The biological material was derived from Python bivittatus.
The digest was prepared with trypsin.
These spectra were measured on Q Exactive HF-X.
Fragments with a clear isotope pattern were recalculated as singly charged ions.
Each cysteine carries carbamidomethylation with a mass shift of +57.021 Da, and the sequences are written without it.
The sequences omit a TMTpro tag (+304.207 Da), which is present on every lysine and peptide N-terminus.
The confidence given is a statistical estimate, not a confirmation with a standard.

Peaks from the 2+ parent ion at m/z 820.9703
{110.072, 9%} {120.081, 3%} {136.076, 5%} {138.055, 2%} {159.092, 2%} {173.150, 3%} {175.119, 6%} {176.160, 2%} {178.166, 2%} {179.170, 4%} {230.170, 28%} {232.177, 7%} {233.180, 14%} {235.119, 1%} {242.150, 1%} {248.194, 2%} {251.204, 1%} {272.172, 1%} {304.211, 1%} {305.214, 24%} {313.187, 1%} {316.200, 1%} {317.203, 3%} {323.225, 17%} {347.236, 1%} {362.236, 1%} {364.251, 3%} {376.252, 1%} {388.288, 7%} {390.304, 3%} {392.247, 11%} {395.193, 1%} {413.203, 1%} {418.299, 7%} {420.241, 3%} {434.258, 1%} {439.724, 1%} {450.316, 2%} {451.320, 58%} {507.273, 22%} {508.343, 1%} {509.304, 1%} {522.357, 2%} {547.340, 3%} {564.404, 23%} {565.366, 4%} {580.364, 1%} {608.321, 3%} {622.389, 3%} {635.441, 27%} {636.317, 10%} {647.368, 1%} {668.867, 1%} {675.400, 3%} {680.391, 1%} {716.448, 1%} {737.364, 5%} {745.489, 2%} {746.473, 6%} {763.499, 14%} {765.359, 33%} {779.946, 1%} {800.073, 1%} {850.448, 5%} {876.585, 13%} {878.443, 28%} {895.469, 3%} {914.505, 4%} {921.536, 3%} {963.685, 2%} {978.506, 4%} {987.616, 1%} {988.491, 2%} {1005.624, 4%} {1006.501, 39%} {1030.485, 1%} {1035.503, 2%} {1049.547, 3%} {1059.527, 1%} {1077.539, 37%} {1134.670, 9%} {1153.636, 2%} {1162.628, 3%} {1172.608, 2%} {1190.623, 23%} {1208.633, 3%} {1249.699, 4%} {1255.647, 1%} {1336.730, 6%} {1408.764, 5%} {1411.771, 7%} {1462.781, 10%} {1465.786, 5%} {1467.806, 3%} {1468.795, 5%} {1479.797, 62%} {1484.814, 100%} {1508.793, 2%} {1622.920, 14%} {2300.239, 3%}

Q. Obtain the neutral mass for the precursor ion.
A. 1639.926 Da, calculated as (m/z − 1.00728) × 2.

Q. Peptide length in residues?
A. It contains 9 residues.

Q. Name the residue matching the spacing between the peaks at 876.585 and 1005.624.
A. The gap amounts to 129.039; the matching residue is glutamate (E) at residue mass 129.043.

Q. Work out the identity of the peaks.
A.
mz,ion
451.320,y1
564.404,y2
635.441,y3
763.499,y4
876.585,y5
1005.624,y6
1134.670,y7
1249.699,y8
392.247,b1
507.273,b2
636.317,b3
765.359,b4
878.443,b5
1006.501,b6
1077.539,b7
1190.623,b8
745.489,y4-H2O
746.473,y4-NH3
987.616,y6-H2O
988.491,b6-H2O
1059.527,b7-H2O
1172.608,b8-H2O
364.251,a1
608.321,a3
737.364,a4
850.448,a5
978.506,a6
1049.547,a7
1162.628,a8
242.150,internal LQ
313.187,internal LQA
305.214,tag ion

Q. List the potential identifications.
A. SDEELQALK
Assignment confidence: 0.99

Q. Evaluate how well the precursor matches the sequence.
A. Against the calculated m/z of 820.9712, the error is -1.1 ppm.

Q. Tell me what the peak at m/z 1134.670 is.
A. Identity of m/z 1134.670: y7 - the last 7 residues (EELQALK), charge 1+.

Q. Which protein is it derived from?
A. Golgin subfamily A member 4 isoform X1 (GOLGA4, A0A9F5IXR8), residues 1232 to 1240.

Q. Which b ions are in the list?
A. b1, b2, b3, b4, b5, b6, b7 and b8.